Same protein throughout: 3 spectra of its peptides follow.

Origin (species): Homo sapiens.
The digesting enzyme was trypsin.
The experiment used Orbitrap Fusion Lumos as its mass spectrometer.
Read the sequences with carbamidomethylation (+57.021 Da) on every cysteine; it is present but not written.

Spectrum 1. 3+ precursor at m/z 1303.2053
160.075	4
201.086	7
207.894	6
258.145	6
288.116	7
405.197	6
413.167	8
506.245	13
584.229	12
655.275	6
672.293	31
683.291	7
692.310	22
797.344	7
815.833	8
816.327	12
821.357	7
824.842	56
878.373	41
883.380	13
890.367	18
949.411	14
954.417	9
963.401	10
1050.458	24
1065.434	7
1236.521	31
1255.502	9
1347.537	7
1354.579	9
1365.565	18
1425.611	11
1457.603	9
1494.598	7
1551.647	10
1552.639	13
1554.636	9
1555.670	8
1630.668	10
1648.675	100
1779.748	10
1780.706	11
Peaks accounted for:
405.197 → y3 +EEK
506.245 → y4 +T
692.310 → y6 +GE
821.357 → y7 +E
878.373 → y8 +G
949.411 → y9 +A
1050.458 → y10 +T
1236.521 → y12 +GE
1365.565 → y13 +E
683.291 → y13^2
1494.598 → y14 +E
1551.647 → y15 +G
1648.675 → y16 +P
824.842 → y16^2
1779.748 → y17 +M
890.367 → y17^2
672.293 → b6
883.380 → b9 +PGG
1255.502 → b12 +QED
1354.579 → b13 +V
1425.611 → b14 +A
1554.636 → b15 +E
258.145 → y2-H2O
1347.537 → y13-H2O
1630.668 → y16-H2O
815.833 → y16-H2O^2
816.327 → y16-NH3^2
655.275 → b6-NH3
963.401 → b19-NH3^2
201.086 → int AE
413.167 → int PGEE
584.229 → int PGGQED
1552.639 → y15 isotope
Rank 1: GDQKENPGGQEDVAEAESTGEMPGEEGETAGEGETEEK
Assignment confidence: secure
Lower-ranked matches: -

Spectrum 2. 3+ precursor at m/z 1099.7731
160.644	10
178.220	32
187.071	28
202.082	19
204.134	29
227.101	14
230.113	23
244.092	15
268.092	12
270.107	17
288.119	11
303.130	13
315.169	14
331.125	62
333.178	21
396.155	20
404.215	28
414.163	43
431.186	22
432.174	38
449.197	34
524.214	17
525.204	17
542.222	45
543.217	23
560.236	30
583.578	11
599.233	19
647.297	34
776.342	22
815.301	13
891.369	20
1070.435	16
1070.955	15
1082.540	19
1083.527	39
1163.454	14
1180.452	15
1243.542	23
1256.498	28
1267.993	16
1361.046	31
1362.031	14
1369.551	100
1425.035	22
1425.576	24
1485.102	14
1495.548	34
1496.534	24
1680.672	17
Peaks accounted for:
204.134 → y2 +GK
333.178 → y3 +E
404.215 → y4 +A
647.297 → y6 +NE
776.342 → y7 +E
891.369 → y8 +D
1180.452 → y10 +CE
1495.548 → y13 +GEE
1680.672 → y15 +GK
1070.435 → y19^2
1163.454 → y21^2 +GE
1256.498 → y23^2 +GE
1369.551 → y25^2 +PE
202.082 → b3 +SGG
331.125 → b4 +E
432.174 → b5 +T
560.236 → b6 +Q
315.169 → y3-H2O
1361.046 → y25-NH3^2
414.163 → b5-H2O
542.222 → b6-H2O
303.130 → a4
187.071 → int GE
227.101 → int PE
230.113 → int TQ
244.092 → int EN
270.107 → int GET-H2O
288.119 → int GET
599.233 → int PEGEGE
Rank 1: SGGETQPEGEGETETQGKGEECEDENEAEGK
Assignment confidence: secure
Lower-ranked matches: -

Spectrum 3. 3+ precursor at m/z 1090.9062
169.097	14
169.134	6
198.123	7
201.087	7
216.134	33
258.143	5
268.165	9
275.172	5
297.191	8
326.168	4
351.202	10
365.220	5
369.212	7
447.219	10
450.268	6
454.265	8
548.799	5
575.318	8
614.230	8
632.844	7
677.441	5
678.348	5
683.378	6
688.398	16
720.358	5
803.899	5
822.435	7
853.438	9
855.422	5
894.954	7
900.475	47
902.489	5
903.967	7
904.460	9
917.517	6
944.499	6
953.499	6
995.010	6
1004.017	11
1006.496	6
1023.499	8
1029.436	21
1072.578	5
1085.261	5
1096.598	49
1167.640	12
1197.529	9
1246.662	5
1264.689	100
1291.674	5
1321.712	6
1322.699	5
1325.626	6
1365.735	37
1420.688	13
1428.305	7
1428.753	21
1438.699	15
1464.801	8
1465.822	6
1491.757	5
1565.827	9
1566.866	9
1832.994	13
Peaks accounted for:
275.172 → y2 +QK
447.219 → y4 +GD
575.318 → y5 +K
688.398 → y6 +I
900.475 → y8 +PD
1096.598 → y10 +PV
548.799 → y10^2
1167.640 → y11 +A
1264.689 → y12 +P
632.844 → y12^2
1365.735 → y13 +T
683.378 → y13^2
1464.801 → y14 +V
1565.827 → y15 +T
1832.994 → y18 +PAV
201.087 → b2 +AE
1029.436 → b9
1197.529 → b11 +PA
1325.626 → b12 +K
1438.699 → b13 +L
803.899 → b15^2 +PA
853.438 → b16^2 +V
903.967 → b17^2 +T
953.499 → b18^2 +V
1004.017 → b19^2 +T
258.143 → y2-NH3
1246.662 → y12-H2O
1420.688 → b13-H2O
894.954 → b17-H2O^2
944.499 → b18-H2O^2
995.010 → b19-H2O^2
169.097 → int PA
198.123 → int SK-H2O
216.134 → int SK
268.165 → int PAV
297.191 → int PAK
326.168 → int PDI
365.220 → int PAPV
369.212 → int PAVT
454.265 → int PDIK
614.230 → int PEEEE
Rank 1: AESKPEEEEPAKLPAVTVTPAPVPDIKGDQK
Assignment confidence: secure
Lower-ranked matches: -

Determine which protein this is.
Sodium/potassium/calcium exchanger 1 (SLC24A1, O60721).

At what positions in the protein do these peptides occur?
AESKPEEEEPAKLPAVTVTPAPVPDIKGDQK (708-738), GDQKENPGGQEDVAEAESTGEMPGEEGETAGEGETEEK (735-772), SGGETQPEGEGETETQGKGEECEDENEAEGK (773-803).

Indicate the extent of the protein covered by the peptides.
96 of 1099 amino acid residues (9%).